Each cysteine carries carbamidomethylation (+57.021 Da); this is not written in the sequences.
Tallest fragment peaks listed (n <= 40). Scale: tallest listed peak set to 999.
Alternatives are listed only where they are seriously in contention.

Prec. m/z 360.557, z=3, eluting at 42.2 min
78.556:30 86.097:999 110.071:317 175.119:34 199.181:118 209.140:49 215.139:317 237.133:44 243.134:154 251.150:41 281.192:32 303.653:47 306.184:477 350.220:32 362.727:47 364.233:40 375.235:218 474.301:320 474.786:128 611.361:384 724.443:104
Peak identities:
y1 +R	175.12
y3 +LS	375.24
y4 +V	474.30
y5 +H	611.36
y5^2	306.18
y6 +I	724.44
y6^2	362.73
b2 +LE	243.13
y8-H2O^2	474.79
a2	215.14
int. HV-CO	209.14
int. HV	237.13
int. IH	251.15
int. IHV	350.22
int. LIH	364.23
imm. L/I	86.10
imm. H	110.07
Shortlist:
1) LELIHVLSR [99%]
Mods: none
Calculated mass: 1078.6499 Da
Intensity explained: 94%
Backbone bonds with an ion: 6 of 8
Source protein: Phenylacetic acid degradation oxidoreductase (RAM_07965, A0A9R0NSX7)
Location: 168-176
Organism: Amycolatopsis mediterranei
Neutral mass: 1078.649 Da
Order taken from the database: L1-E2, L7-S8

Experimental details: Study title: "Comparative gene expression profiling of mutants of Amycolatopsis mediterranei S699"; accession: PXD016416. Origin (species): Amycolatopsis mediterranei S699. Sample details: material: cells. Digestion enzyme: trypsin. Instrument used: Q Exactive.